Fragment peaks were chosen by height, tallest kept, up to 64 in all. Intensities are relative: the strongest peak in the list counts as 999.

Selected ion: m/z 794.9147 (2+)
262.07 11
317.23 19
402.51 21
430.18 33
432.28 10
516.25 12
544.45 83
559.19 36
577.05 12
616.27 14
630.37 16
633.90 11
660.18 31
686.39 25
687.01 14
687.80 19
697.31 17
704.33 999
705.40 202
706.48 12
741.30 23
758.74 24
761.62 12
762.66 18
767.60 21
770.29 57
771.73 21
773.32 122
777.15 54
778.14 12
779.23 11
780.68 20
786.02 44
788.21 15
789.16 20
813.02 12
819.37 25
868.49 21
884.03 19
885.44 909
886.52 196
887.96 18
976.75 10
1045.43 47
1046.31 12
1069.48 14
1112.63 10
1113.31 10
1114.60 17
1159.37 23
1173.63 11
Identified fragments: 704.33 is y6, 819.37 is y7 +D, 1045.43 is y9 +PE, 1159.37 is y10 +N, 430.18 is b2 +(+229.16)-SL, 544.45 is b3 +N, 770.29 is b5 +PE, 885.44 is b6 +D, 686.39 is y6-H2O, 868.49 is b6-NH3, 786.02 is precursor-H2O^2, 705.40 is y6+i, 886.52 is b6+i, 1046.31 is y9+i
Possible peptides:
* (+229.16)-SLNPEDPSTPFR - 98%
PTMs: a TMT 6/10/11-plex tag on the N-terminus
Chemical formula: C67[13C]4H110N17[15N]O23
Backbone bonds with an ion: 4 of 11
Source protein: Plexin-B1 (Plxnb1, Q8CJH3)
Species: Mus musculus
Residues the ladder does not order: S1-L2, P4-E5, P7-R12

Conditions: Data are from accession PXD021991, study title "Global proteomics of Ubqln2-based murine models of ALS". The study's record names Homo sapiens and Mus musculus. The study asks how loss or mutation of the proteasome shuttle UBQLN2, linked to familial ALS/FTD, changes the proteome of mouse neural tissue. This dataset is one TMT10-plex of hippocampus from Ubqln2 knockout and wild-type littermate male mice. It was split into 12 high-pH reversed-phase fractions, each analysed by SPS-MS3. Cleaved with trypsin. Dissociation method: CID. Fragments were measured at unit resolution, so match them within 0.5 m/z.